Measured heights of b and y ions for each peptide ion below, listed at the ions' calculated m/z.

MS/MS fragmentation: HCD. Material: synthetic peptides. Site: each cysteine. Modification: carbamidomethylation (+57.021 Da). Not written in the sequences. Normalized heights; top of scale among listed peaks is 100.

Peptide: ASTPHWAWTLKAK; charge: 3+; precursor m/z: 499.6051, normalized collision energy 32
147.113 42 y1
159.076 28 b2
218.150 35 y2
230.168 3 y4^2
280.692 6 y5^2
346.245 26 y3
373.732 2 y6^2
459.329 28 y4
494.236 7 b5
502.290 9 y8^2
560.377 50 y5
570.819 100 y9^2
619.346 94 y10^2
640.333 6 b11^2
669.870 16 y11^2
675.851 3 b12^2
680.315 6 b6
713.385 29 y12^2
746.456 30 y6
751.352 8 b7
817.493 37 y7
1003.572 53 y8
1140.631 10 y9
1237.684 3 y10

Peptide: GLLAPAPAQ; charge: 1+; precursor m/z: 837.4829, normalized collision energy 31
147.076 16 y1
218.114 6 y2
284.197 23 b3
315.166 100 y3
355.234 8 b4
386.203 8 y4
452.287 5 b5
483.256 41 y5
523.324 7 b6
554.293 11 y6

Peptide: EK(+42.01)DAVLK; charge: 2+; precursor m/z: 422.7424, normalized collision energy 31
147.113 100 y1
260.197 51 y2
300.155 25 b2
415.182 48 b3
430.302 18 y4
545.329 18 y5
585.288 10 b5
715.435 3 y6

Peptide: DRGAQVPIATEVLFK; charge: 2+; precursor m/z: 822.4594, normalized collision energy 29
147.113 50 y1
294.181 100 y2
362.690 6 b7^2
407.265 44 y3
419.233 12 b8^2
454.751 19 b9^2
505.275 19 b10^2
506.334 19 y4
528.253 6 b5
569.796 44 b11^2
619.330 31 b12^2
627.321 69 b6
675.872 6 b13^2
736.424 6 y6
764.946 31 y14^2
807.461 6 y7
837.458 25 b8
908.495 25 b9
1009.543 6 b10
1017.598 25 y9
1138.585 62 b11
1237.654 50 b12
1350.738 44 b13
1497.806 19 b14

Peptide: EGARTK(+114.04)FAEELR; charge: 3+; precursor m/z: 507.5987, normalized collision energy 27
175.119 7 y1
187.071 2 b2
288.203 22 y2
309.166 3 y5^2
379.201 3 b6^2
382.701 8 y6^2
414.210 2 b4
417.246 26 y3
452.735 3 b7^2
488.254 5 b8^2
503.769 3 y7^2
546.288 71 y4
552.775 1 b9^2
554.293 4 y8^2
617.325 100 y5
632.344 6 y9^2
667.862 14 y10^2
696.373 27 y11^2
757.395 5 b6
764.394 64 y6
904.464 1 b7

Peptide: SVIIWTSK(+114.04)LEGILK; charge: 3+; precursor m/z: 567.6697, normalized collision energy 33
147.113 30 y1
187.108 91 b2
260.197 29 y2
300.192 22 b3
373.281 5 y3
430.302 31 y4
457.787 6 y7^2
501.303 16 y8^2
551.827 14 y9^2
559.345 31 y5
636.353 32 b10^2
644.867 100 y10^2
672.429 40 y6
701.409 32 y11^2
757.951 24 y12^2
914.567 24 y7
1001.599 79 y8
1102.647 93 y9
1288.726 55 y10

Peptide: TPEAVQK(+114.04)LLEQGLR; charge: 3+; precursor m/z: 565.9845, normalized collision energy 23
175.119 9 y1
199.108 13 b2
328.150 9 b3
345.224 21 y3
358.208 7 y6^2
399.187 13 b4
414.751 9 y7^2
434.730 18 b7^2
473.283 43 y4
491.272 37 b8^2
498.256 31 b5
535.819 9 y8^2
547.814 37 b9^2
599.849 12 y9^2
602.326 100 y5
612.335 21 b10^2
626.314 30 b6
649.383 22 y10^2
676.364 10 b11^2
684.902 18 y11^2
715.410 96 y6
749.423 49 y12^2
761.417 6 b13^2
797.949 13 y13^2
828.494 27 y7
868.452 9 b7
981.536 10 b8

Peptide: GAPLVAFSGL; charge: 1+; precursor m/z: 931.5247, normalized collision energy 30
189.123 5 y2
226.119 46 b3
276.155 24 y3
339.203 98 b4
423.224 17 y4
438.271 100 b5
494.261 12 y5
509.308 84 b6
593.329 9 y6
656.377 25 b7
743.409 15 b8
803.466 40 y8

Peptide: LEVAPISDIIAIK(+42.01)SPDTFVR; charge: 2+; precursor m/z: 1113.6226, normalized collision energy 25
175.119 8 y1
243.134 15 b2
342.202 31 b3
413.239 21 b4
421.256 3 y3
510.292 5 b5
522.303 8 y4
623.376 12 b6
710.408 22 b7
734.383 41 y6
821.415 88 y7
825.435 9 b8
907.507 77 y16^2
938.519 30 b9
943.025 32 y17^2
991.521 100 y8
992.559 14 y18^2
1051.603 30 b10
1104.605 70 y9
1122.641 22 b11
1175.642 82 y10
1235.725 20 b12
1288.726 53 y11
1401.810 15 y12
1405.830 18 b13
1492.862 4 b14
1603.869 26 y14
1814.006 35 y16

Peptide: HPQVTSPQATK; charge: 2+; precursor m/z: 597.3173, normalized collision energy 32
147.113 18 y1
235.119 71 b2
248.160 28 y2
319.198 16 y3
363.178 3 b3
438.222 6 b8^2
447.256 1 y4
462.246 5 b4
473.741 5 b9^2
480.261 1 y9^2
528.788 100 y10^2
544.309 22 y5
563.294 4 b5
631.341 10 y6
650.326 13 b6
732.389 27 y7
747.378 1 b7
831.457 37 y8
875.437 6 b8
946.474 8 b9
959.516 29 y9
1047.522 5 b10
1056.568 28 y10

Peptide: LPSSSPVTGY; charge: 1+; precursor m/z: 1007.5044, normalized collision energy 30
182.081 6 y1
211.144 9 b2
239.103 3 y2
298.176 26 b3
340.150 28 y3
385.208 12 b4
472.240 30 b5
536.271 100 y5
569.293 4 b6
623.304 10 y6
668.361 25 b7
769.409 9 b8
826.430 8 b9
894.420 22 y9

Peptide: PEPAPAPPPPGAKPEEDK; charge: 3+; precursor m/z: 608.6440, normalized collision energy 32
147.113 6 y1
227.103 31 b2
262.140 9 y2
324.155 4 b3
395.193 16 b4
485.746 6 y9^2
534.272 27 y10^2
563.282 49 b6
582.798 33 y11^2
617.278 14 y5
631.325 100 y12^2
666.843 5 y13^2
715.370 13 y14^2
750.888 3 y15^2
799.415 10 y16^2
873.431 9 y8
970.484 23 y9
1067.537 23 y10
1164.589 15 y11
1261.642 9 y12
1332.679 3 y13